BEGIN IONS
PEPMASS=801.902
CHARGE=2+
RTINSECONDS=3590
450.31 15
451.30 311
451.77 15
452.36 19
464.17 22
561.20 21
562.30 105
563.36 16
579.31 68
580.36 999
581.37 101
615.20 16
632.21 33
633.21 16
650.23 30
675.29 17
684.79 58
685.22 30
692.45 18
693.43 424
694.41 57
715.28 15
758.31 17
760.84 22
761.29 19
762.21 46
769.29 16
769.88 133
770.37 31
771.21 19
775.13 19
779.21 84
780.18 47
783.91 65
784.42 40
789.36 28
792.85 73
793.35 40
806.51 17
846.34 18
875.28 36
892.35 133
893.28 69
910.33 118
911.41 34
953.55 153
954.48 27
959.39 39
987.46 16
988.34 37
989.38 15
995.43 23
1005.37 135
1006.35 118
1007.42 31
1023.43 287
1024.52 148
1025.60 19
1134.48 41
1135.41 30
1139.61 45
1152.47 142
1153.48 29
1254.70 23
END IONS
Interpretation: SFNDDAM[Oxidation]LIEK[TMTpro]
P(correct): 0.99
Calculated mass: 1601.7932 Da | Source protein: Methylcrotonoyl-CoA carboxylase subunit alpha, mitochondrial (MCCC1, Q96RQ3) | Residues: 238-248 | Observed mass: 1601.789 Da | Order not fixed by the main ion series: S1-N3
What each peak is:
580.36 → y2
693.43 → y3
451.30 → y1
1023.43 → b9
953.55 → y5
1152.47 → b10
1005.37 → b9-H2O
892.35 → b8-H2O
910.33 → b8
562.30 → y2-H2O
581.37 → y2 isotope
779.21 → b7-H2O
792.85 → prec-H2O^2
579.31 → b5
694.41 → y3 isotope
1139.61 → y7
1134.48 → b10-H2O
911.41 → b8 isotope
632.21 → b6-H2O
650.23 → b6
1153.48 → b10 isotope
954.48 → y5 isotope
1254.70 → y8
995.43 → a9
464.17 → b4
561.20 → b5-H2O
806.51 → y4

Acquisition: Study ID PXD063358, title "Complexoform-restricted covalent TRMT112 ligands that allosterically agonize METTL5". In terms of species, the sample is from Homo sapiens. Recorded for this sample: strain: Ramos; material: cells; extract: streptavidin enrichment of probe-labelled proteins (protein-directed ABPP); method: TMT multiplex, MS3, Orbitrap; multiplexed conditions: DMSO or competitors FWG-1A, FWG-1B, FWG-2A, FWG-2B (50 µM, 3 h) followed by alkyne probes FWG-3A, FWG-3B, FWG-4A, FWG-4B (10 µM, 1 h); fraction: 04. Protease used: trypsin. Fragmentation technique: CID. Fragment tolerance: 0.5 m/z.